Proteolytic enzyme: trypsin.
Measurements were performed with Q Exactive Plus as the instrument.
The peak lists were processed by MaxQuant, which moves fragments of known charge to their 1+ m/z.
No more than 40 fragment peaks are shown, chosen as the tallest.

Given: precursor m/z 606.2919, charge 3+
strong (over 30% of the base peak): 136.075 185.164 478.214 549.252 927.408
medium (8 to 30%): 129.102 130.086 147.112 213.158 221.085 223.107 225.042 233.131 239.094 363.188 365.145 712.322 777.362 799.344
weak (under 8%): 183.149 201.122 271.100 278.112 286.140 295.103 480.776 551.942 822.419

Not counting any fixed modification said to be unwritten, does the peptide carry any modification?
Yes. What should be reported: deamidation on N14.

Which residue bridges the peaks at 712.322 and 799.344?
Observed difference: 87.022. Matching residue: serine (S). Residue mass: 87.032.

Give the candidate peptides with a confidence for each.
IVEAYNSIGASYAN(+0.98)TDK (very high, 98%)

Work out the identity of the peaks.
y1-H2O 129.102, y1-NH3 130.086, imm Y 136.075, y1 147.112, a2 185.164, internal SI 201.122, b2 213.158, internal YN 278.112, y3 363.188, internal YNS 365.145, y4 478.214, y5 549.252, y6 712.322, b7 777.362, y7 799.344, y9 927.408

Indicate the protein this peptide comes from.
Tetratricopeptide repeat-containing protein (SAMN05444388_1117, A0A1M5T6F1), residues 512 to 528.

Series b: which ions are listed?
b2 and b7.

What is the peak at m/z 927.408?
At m/z 927.408 the ion is y9, which denotes the last 9 residues (GASYANTDK), charge 1+.